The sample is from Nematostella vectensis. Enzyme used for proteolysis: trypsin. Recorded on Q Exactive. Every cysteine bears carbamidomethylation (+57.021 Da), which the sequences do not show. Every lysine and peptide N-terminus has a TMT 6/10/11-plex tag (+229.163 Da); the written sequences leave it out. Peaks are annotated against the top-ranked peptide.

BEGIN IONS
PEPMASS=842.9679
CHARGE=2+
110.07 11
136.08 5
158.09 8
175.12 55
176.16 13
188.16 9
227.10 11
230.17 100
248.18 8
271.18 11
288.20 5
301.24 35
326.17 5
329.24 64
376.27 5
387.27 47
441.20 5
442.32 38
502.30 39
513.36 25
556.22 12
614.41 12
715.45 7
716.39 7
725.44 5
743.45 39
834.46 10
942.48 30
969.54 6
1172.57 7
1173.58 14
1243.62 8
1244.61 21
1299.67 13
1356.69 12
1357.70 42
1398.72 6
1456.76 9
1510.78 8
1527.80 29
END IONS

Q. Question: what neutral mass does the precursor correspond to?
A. 1683.921 Da, calculated as (m/z − 1.00728) × 2.

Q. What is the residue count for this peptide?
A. 13 residues.

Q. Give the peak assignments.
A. 175.12 = y1+ +R | 288.20 = y2+ +I | 387.27 = y3+ +V | 502.30 = y4+ +D | 716.39 = y6+ +VD | 942.48 = y8+ +PE | 1172.57 = y10+ +TE | 1243.62 = y11+ +A | 1356.69 = y12+ +L | 329.24 = b1+ +V | 442.32 = b2+ +L | 513.36 = b3+ +A | 614.41 = b4+ +T | 743.45 = b5+ +E | 969.54 = b7+ +PE | 158.09 = y1-NH3+ | 271.18 = y2-NH3+ | 725.44 = b5-H2O+ | 301.24 = a1+ | 715.45 = a5+ | 227.10 = internal EP | 326.17 = internal PEV | 441.20 = internal PEVD | 556.22 = internal PEVDD | 230.17 = cleaved tag

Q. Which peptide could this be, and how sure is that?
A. VLATEPEVDDVIR
Match confidence: near certain, 99%

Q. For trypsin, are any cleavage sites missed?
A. The peptide contains none.

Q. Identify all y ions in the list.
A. y1, y2, y3, y4, y6, y8, y10, y11 and y12.